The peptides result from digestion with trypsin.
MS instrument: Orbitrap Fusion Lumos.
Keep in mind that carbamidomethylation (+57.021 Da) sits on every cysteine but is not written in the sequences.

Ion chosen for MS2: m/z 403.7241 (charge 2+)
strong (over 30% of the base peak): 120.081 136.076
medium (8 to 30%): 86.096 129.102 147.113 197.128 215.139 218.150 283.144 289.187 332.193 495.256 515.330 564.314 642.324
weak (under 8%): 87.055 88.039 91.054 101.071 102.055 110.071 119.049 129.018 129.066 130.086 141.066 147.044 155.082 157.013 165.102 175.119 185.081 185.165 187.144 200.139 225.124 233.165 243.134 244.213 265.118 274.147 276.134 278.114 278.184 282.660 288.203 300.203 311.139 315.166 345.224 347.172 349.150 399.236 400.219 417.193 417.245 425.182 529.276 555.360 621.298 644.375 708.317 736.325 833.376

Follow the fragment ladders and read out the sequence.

The precursor ion (m/z 403.7241, charge 2+) has a neutral mass of 805.434 Da.

y series, C-terminal residue first, counted from water plus a proton (19.018):
y1 147.113: +128.095 = K
y2 218.150: +71.037 = A
y3 289.187: +71.037 = A
y4 417.245: +128.058 = Q
y5 564.314: +147.069 = F
Gap from the last y ion to MH+: 242.13 = a gap that could be E + L/I, or K + N

What the steps support is [242.13]FQAAK; they leave the rest open.

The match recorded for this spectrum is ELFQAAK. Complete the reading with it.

242.13: EL, 242.127 by calculation
Total: 805.433 Da calculated, 805.434 Da from the precursor.

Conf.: 0.99
Interpreted peaks: Imm-F at 120.081, Imm-L/I at 86.096, b6-H2O at 642.324, y1 at 147.113, y2 at 218.150, y5 at 564.314, y3 at 289.187, y1-H2O at 129.102, a2 at 215.139, y4-NH3 at 400.219, y4 at 417.245, y1-NH3 at 130.086, a1 at 102.055, y2-H2O at 200.139, Imm-Q at 101.071, y5-NH3(2+) at 274.147, internal-FQA at 347.172, y4-H2O at 399.236, y5(2+) at 282.660, b2-H2O at 225.124, b2 at 243.134